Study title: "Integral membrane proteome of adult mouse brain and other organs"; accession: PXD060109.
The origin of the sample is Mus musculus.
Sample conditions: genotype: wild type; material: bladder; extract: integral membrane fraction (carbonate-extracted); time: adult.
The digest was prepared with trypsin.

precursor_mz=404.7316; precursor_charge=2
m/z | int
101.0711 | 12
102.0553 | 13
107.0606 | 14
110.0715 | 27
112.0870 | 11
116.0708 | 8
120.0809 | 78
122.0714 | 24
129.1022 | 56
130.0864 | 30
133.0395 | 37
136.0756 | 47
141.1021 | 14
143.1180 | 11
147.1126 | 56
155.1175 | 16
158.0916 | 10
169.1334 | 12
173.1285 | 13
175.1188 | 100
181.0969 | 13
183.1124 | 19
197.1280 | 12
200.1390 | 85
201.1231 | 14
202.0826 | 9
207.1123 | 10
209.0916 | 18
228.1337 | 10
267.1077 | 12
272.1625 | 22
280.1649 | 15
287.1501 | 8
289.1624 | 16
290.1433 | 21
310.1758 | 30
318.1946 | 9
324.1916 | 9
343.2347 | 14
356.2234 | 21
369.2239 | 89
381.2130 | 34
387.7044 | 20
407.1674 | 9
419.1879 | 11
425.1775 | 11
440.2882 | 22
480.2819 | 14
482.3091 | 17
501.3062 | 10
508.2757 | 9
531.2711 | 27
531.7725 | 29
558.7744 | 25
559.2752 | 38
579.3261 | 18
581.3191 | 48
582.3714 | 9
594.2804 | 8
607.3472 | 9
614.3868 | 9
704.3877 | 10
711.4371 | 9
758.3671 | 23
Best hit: NITVAYK
Match probability: 98%
Runners-up: n/a
Chemical formula: C37H61N9O11
Calculated mass: 807.4491 Da
Error: -0.5 ppm
Bond coverage: 5 of 6
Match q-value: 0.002
Source protein: Testis-expressed protein 264 homolog (Tex264, E9Q137)
Residues: 45-51
Organism: Mus musculus
Measured neutral mass: 807.449 Da
Interpreted peaks: 129.1022 y_1-H2O, 130.0864 y_1-NH3, 136.0756 immonium Y, 147.1126 y_1, 200.1390 a_2, 228.1337 b_2, 272.1625 int. TVA, 310.1758 y_2, 381.2130 y_3, 480.2819 y_4